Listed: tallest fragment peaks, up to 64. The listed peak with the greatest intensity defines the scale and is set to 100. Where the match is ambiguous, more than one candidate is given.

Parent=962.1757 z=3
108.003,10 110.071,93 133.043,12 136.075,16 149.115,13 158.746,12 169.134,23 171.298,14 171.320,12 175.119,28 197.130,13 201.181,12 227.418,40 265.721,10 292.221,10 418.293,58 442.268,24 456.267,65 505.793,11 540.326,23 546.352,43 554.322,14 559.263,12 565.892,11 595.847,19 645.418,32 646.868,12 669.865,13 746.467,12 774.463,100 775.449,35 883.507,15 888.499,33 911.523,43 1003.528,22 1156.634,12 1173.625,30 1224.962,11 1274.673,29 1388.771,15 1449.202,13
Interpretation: (+304.21)-LQVEHPVTEC(+57.02)ITGLDLVQEMIR, probability 0.99
Calculated mass: 2883.5141 Da | Mass error: -3.1 ppm | Share of listed intensity explained: 65% | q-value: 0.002
Ions assigned: imm. H at 110.071 | imm. C(cam) at 133.043 | internal PV-CO at 169.134 | y1 at 175.119 | internal PV at 197.130 | b1 at 418.293 | b5 2+ at 456.267 | b2 at 546.352 | b7 2+ at 554.322 | b8-H2O 2+ at 595.847 | b3 at 645.418 | a4 at 746.467 | b4 at 774.463 | y7 at 888.499 | b5 at 911.523 | y8 at 1003.528 | y10 at 1173.625 | y11 at 1274.673

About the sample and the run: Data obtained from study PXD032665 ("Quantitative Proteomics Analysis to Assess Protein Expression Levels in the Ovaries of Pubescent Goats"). Sampled organism(s): Capra hircus. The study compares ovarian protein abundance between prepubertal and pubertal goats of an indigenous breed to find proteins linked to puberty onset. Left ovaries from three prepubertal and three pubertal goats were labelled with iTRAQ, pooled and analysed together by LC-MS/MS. Sample conditions: strain: Anhui white goat; material: ovary; itraq mix: prepubertal and pubertal ovaries. Cleaved with trypsin. Spectra from Q Exactive HF.